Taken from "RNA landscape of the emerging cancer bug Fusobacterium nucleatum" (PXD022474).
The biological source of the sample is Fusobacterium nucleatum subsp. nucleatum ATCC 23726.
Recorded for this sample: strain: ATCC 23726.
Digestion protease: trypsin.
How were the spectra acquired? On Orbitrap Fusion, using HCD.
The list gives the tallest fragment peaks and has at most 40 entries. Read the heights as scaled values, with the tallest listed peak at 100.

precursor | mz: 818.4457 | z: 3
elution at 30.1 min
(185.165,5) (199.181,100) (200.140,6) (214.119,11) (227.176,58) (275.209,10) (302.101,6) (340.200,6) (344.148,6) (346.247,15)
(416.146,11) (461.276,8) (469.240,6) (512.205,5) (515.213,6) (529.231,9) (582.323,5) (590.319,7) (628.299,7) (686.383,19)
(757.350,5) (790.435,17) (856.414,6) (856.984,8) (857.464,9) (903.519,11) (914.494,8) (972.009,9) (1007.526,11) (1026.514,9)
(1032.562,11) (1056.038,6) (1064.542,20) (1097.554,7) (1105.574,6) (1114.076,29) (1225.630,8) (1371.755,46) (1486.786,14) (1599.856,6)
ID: IIVNADDLLDPNKEISLEDAKK
Assignment confidence: near certain
Modifications: none | Calculated monoisotopic mass: 2452.3061 Da | Species: Fusobacterium nucleatum | Precursor neutral mass: 2452.315 Da
Fragment annotation: 199.18 a2; 227.18 b2; 1371.76 y12; 1114.08 y20^2+; 1064.54 y19^2+; 686.38 y12^2+; 790.44 y7; 346.25 y3; 1486.79 y13; 903.52 y8; 1007.53 y18^2+; 214.12 internal VN; 1032.56 y9; 416.15 internal NADD; 275.21 y2; 972.01 y17^2+; 461.28 y4; 914.49 y16^2+; 856.98 y15^2+; 590.32 y5; 340.20 internal PNK; 1105.57 y20-NH3^2+; 1599.86 y14; 1056.04 y19-NH3^2+; 344.15 internal DDL; 469.24 internal PNKE; 302.10 internal ADD; 200.14 internal AK